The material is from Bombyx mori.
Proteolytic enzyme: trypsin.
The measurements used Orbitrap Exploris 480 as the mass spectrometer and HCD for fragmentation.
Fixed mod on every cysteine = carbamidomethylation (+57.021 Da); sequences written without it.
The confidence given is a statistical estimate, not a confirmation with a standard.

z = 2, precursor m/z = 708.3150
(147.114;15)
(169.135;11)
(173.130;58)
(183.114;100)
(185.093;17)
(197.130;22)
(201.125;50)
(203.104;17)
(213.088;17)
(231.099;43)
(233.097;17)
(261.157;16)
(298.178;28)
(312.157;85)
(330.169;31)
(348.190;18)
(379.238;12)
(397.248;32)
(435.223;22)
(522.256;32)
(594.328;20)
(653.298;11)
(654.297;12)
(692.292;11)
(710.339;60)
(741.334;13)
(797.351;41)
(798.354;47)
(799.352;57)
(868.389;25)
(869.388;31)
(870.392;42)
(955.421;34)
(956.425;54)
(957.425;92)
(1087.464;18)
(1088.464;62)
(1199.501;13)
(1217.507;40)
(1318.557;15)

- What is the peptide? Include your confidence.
  VTEMSAGSMSSSNK, probability 99%

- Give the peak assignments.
  147.114 → y1
173.130 → a2
183.114 → b2-H2O
201.125 → b2
261.157 → y2
312.157 → b3-H2O
330.169 → b3
348.190 → y3
435.223 → y4
522.256 → y5
653.298 → y6
797.351 → y8
868.389 → y9
955.421 → y10

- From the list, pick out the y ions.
  y1, y2, y3, y4, y5, y6, y8, y9 and y10.